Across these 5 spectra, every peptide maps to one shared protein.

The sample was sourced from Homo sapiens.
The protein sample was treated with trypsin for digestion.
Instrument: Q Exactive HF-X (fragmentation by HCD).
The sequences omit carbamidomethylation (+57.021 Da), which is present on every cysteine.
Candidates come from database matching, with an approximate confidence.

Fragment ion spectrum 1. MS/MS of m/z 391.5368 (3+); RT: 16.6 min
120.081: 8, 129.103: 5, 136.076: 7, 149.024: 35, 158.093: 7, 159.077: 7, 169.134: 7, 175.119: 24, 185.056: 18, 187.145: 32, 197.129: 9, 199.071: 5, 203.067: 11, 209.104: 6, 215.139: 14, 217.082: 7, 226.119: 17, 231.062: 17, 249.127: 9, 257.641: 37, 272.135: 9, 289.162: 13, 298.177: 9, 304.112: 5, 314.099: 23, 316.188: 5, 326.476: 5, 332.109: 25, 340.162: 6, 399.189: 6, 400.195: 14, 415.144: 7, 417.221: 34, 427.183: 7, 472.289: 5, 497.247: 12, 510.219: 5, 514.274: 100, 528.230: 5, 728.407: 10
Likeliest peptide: DDTITLPQNR
Reliability: 0.99
Alternatives: none in contention
Assigned peaks:
  175.12 y1 +R
  289.16 y2 +N
  417.22 y3 +Q
  514.27 y4 +P
  257.64 y4(2+)
  728.41 y6 +TL
  231.06 b2 +DD
  332.11 b3 +T
  158.09 y1-NH3
  272.14 y2-NH3
  400.20 y3-NH3
  497.25 y4-NH3
  249.13 y4-NH3(2+)
  314.10 b3-H2O
  427.18 b4-H2O
  528.23 b5-H2O
  203.07 a2
  304.11 a3
  187.15 internal TI-CO
  197.13 internal TI-H2O
  199.07 internal DT-H2O
  215.14 internal TI
  217.08 internal DT
  226.12 internal PQ
  298.18 internal TIT-H2O
  316.19 internal TIT
  340.16 internal PQN

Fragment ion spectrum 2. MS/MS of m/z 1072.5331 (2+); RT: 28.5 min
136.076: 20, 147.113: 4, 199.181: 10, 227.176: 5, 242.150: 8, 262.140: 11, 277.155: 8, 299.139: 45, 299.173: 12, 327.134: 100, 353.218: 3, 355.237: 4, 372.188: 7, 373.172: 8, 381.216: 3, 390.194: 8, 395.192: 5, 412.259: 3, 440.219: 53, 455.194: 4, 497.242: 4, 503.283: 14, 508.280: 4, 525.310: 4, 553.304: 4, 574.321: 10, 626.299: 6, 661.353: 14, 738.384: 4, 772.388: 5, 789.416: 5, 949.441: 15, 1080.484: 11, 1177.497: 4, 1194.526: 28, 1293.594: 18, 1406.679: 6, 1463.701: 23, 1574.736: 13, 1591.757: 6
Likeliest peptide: YYLIQGLVNMCQSALQDK
Reliability: 0.99
Alternatives: none in contention
Assigned peaks:
  147.11 y1 +K
  262.14 y2 +D
  390.19 y3 +Q
  503.28 y4 +L
  574.32 y5 +A
  661.35 y6 +S
  789.42 y7 +Q
  949.44 y8 +C
  1080.48 y9 +M
  1194.53 y10 +N
  1293.59 y11 +V
  1406.68 y12 +L
  1463.70 y13 +G
  1591.76 y14 +Q
  327.13 b2 +YY
  440.22 b3 +L
  553.30 b4 +I
  738.38 b6 +QG
  372.19 y3-H2O
  373.17 y3-NH3
  772.39 y7-NH3
  1177.50 y10-NH3
  1574.74 y14-NH3
  299.14 a2
  525.31 a4
  199.18 internal LI-CO
  227.18 internal LI
  242.15 internal IQ
  277.16 internal YL
  299.17 internal IQG
  355.24 internal LIQ
  412.26 internal LIQG
  136.08 Imm-Y

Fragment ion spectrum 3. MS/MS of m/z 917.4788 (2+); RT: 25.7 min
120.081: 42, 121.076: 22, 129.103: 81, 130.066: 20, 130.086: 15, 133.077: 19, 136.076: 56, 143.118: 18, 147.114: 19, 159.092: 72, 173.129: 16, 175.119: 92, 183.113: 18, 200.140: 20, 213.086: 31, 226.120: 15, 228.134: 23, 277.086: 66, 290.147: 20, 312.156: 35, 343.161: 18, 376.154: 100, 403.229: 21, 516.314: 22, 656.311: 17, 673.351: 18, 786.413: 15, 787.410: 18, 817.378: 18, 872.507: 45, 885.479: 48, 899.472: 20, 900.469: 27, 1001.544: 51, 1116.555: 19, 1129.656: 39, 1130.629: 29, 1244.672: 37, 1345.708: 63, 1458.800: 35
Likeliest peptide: M[Oxidation]EVLTDKEGWILIDR
Reliability: 0.99
Alternatives: none in contention
Assigned peaks:
  175.12 y1 +R
  290.15 y2 +D
  403.23 y3 +I
  516.31 y4 +L
  872.51 y7 +GWI
  1001.54 y8 +E
  1244.67 y10 +DK
  1345.71 y11 +T
  673.35 y11(2+)
  1458.80 y12 +L
  277.09 b2 +M[Oxidation]E
  376.15 b3 +V
  213.09 b2-CH4SO
  312.16 b3-CH4SO
  885.48 precursor-CH4SO(2+)
  159.09 Imm-W

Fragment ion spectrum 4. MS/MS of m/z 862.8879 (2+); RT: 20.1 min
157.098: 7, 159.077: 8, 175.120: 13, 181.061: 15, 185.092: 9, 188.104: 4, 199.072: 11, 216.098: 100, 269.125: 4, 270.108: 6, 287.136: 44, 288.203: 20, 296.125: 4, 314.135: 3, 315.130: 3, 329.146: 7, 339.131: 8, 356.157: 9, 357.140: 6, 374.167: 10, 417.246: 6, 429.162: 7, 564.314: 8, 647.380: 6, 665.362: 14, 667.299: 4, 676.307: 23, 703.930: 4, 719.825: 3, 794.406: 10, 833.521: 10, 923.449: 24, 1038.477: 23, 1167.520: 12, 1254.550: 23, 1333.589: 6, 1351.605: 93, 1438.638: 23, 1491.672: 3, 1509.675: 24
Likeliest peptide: SQASPSEDEETFELR
Reliability: 0.99
Alternatives: none in contention
Assigned peaks:
  175.12 y1 +R
  288.20 y2 +L
  417.25 y3 +E
  564.31 y4 +F
  665.36 y5 +T
  794.41 y6 +E
  923.45 y7 +E
  1038.48 y8 +D
  1167.52 y9 +E
  1254.55 y10 +S
  1351.61 y11 +P
  676.31 y11(2+)
  1438.64 y12 +S
  719.83 y12(2+)
  1509.68 y13 +A
  216.10 b2 +SQ
  287.14 b3 +A
  374.17 b4 +S
  1333.59 y11-H2O
  667.30 y11-H2O(2+)
  1491.67 y13-H2O
  199.07 b2-NH3
  269.13 b3-H2O
  270.11 b3-NH3
  356.16 b4-H2O
  357.14 b4-NH3
  188.10 a2
  157.10 internal SP-CO
  159.08 internal AS
  185.09 internal SP
  296.13 internal PSE-H2O
  314.14 internal PSE
  429.16 internal PSED

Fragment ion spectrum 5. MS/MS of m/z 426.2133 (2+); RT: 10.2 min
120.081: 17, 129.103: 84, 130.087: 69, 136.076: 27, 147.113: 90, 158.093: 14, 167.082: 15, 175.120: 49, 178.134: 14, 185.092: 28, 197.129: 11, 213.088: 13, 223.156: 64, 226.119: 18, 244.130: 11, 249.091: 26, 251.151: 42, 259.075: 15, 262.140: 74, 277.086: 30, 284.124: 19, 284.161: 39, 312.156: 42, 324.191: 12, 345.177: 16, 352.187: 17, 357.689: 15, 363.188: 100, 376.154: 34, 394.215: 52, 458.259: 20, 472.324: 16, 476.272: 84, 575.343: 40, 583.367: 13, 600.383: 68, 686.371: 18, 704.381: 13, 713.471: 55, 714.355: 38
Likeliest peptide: M[Oxidation]EVLTDK
Reliability: 0.99
Alternatives: none in contention
Assigned peaks:
  147.11 y1 +K
  262.14 y2 +D
  363.19 y3 +T
  476.27 y4 +L
  575.34 y5 +V
  704.38 y6 +E
  277.09 b2 +M[Oxidation]E
  376.15 b3 +V
  129.10 y1-H2O
  130.09 y1-NH3
  244.13 y2-H2O
  345.18 y3-H2O
  458.26 y4-H2O
  686.37 y6-H2O
  213.09 b2-CH4SO
  259.08 b2-H2O
  312.16 b3-CH4SO
  249.09 a2
  394.22 precursor-CH4SO(2+)

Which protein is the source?
BTB/POZ domain-containing adapter for CUL3-mediated RhoA degradation protein 2 (TNFAIP1, Q13829).

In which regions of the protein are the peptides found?
MEVLTDK (61-67), MEVLTDKEGWILIDR (61-75), DDTITLPQNR (89-98), YYLIQGLVNMCQSALQDK (110-127), SQASPSEDEETFELR (275-289).

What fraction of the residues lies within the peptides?
58 out of 316 residues (18%).